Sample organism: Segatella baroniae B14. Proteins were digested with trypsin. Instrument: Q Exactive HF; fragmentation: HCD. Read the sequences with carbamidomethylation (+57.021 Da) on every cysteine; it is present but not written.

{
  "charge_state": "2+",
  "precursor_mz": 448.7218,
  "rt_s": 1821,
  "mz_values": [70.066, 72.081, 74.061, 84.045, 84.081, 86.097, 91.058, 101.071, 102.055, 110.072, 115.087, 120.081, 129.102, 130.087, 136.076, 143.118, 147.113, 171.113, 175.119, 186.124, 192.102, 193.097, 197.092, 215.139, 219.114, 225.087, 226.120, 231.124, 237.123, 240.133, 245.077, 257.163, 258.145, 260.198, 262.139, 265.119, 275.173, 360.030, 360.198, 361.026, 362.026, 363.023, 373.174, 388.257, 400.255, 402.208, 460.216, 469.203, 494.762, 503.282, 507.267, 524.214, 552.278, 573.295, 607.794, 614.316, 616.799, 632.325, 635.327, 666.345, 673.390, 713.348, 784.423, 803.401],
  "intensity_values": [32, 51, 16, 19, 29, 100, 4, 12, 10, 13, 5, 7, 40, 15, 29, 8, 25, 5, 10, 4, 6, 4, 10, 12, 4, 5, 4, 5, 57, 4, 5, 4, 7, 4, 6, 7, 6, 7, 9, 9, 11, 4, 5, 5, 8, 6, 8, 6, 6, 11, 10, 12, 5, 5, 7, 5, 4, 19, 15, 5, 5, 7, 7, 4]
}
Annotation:
  74.061 a1
  84.045 imm(E-H2O)
  84.081 imm(K-NH3)
  86.097 imm(L/I)
  101.071 imm(Q)
  102.055 imm(E)
  129.102 y1-H2O
  130.087 y1-NH3
  136.076 imm(Y)
  147.113 y1
  237.123 a2
  257.163 y2-H2O
  258.145 y2-NH3
  265.119 b2
  275.173 y2
  388.257 y3
  503.282 y4
  614.316 y5-H2O
  632.325 y5
Call: TYEDIQK
Probability: 99%
Mods: none; Chemical formula: C39H61N9O15; Calculated mass: 895.4287 Da; Precursor mass error: +0.4 ppm; Intensity explained: 53%; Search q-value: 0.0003; Species: Segatella baroniae